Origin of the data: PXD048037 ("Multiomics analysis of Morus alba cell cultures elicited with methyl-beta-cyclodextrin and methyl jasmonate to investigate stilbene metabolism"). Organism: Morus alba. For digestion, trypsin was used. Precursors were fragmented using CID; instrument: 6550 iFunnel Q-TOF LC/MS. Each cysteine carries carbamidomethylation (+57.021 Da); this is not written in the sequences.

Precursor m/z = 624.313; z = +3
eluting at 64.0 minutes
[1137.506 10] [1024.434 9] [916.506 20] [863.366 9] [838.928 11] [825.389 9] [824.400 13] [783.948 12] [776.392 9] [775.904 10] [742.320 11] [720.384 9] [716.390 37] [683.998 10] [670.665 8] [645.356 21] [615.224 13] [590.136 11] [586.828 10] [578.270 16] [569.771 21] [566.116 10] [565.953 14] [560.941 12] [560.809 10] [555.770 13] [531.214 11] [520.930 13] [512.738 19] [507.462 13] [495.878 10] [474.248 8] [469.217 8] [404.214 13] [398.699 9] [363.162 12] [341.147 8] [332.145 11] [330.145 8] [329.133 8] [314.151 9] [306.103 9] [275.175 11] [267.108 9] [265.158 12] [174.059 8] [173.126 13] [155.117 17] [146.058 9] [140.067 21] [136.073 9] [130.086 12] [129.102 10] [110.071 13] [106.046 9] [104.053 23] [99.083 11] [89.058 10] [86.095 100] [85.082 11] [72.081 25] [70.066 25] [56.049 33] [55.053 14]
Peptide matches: no reliable match